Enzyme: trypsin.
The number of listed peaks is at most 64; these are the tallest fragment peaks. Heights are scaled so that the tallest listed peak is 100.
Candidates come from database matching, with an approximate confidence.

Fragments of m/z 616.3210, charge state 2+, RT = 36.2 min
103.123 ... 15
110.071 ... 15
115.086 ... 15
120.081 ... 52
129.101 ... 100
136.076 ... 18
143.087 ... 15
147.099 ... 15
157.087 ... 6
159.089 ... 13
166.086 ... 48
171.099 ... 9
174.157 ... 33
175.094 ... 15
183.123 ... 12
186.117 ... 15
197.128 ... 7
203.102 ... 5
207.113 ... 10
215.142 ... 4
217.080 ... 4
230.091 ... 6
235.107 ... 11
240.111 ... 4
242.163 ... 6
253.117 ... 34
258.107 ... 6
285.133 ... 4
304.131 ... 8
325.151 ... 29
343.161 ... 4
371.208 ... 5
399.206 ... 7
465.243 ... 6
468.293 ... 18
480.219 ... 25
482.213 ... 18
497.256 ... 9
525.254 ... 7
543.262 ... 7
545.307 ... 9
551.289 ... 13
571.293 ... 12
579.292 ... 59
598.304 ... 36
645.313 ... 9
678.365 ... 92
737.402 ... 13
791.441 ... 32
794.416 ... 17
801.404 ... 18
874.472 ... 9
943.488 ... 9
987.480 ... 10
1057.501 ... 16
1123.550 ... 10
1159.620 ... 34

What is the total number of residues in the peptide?
It has 11 residues.

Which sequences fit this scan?
NVEHVVITSSF
Posterior probability: 99%

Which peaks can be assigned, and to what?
[(166.086, "y1"), (253.117, "y2"), (343.161, "b3"), (480.219, "b4"), (579.292, "b5"), (678.365, "b6"), (791.441, "b7"), (235.107, "y2-H2O"), (325.151, "b3-H2O"), (874.472, "b8-H2O"), (551.289, "a5"), (465.243, "VEHV internal"), (110.071, "immonium H"), (120.081, "immonium F")]

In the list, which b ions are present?
b3, b4, b5, b6 and b7.